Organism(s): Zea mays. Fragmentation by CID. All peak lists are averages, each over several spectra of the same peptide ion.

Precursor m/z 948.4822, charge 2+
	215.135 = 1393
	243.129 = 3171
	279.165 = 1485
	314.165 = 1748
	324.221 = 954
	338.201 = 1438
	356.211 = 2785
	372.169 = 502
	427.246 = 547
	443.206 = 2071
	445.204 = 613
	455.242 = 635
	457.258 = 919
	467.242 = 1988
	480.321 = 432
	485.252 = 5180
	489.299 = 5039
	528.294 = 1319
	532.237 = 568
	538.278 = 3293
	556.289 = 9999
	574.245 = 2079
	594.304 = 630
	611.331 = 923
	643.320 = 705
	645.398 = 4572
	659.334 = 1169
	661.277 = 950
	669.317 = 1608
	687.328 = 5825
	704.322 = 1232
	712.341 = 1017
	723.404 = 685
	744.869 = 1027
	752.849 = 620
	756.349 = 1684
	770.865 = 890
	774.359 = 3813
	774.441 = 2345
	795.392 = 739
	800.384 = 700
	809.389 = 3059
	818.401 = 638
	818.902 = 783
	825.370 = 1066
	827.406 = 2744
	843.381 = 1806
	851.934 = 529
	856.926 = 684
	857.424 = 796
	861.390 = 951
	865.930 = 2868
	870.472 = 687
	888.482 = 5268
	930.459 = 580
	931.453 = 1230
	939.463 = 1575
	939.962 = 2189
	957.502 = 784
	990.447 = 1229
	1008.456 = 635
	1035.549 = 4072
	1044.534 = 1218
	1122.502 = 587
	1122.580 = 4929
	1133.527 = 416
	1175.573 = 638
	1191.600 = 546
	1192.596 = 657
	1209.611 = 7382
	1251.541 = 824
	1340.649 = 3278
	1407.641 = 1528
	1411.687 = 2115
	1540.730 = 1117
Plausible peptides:
1. EIIEAMSSFNERPIIF, 99%
Modifications: none | Chemical formula: C86H134N20O26S | Monoisotopic mass: 1894.9499 Da | Intensity explained: 86% | Protein's organism: Zea mays | Residues whose order the peaks leave open: E1-I2
Matched peaks:
  279.165 y2
  489.299 y4
  645.398 y5
  774.441 y6
  888.482 y7
  1035.549 y8
  1122.580 y9
  1209.611 y10
  1340.649 y11
  1411.687 y12
  1540.730 y13
  770.865 y13(2+)
  827.406 y14(2+)
  243.129 b2
  356.211 b3
  485.252 b4
  556.289 b5
  687.328 b6
  774.359 b7
  861.390 b8
  1008.456 b9
  1122.502 b10
  1251.541 b11
  1407.641 b12
  704.322 b12(2+)
  752.849 b13(2+)
  809.389 b14(2+)
  865.930 b15(2+)
  870.472 y7-H2O
  1191.600 y10-H2O
  818.401 y14-H2O(2+)
  818.902 y14-NH3(2+)
  338.201 b3-H2O
  467.242 b4-H2O
  538.278 b5-H2O
  669.317 b6-H2O
  756.349 b7-H2O
  843.381 b8-H2O
  990.447 b9-H2O
  800.384 b14-H2O(2+)
  856.926 b15-H2O(2+)
  857.424 b15-NH3(2+)
  215.135 a2
  457.258 a4
  528.294 a5
  659.334 a6
  939.463 precursor-H2O(2+)
  939.962 precursor-NH3(2+)
  314.165 int. IEA
  324.221 int. PII
  427.246 int. IIEA
  445.204 int. IEAM
  480.321 int. RPII
  1192.596 y10-H2O iso1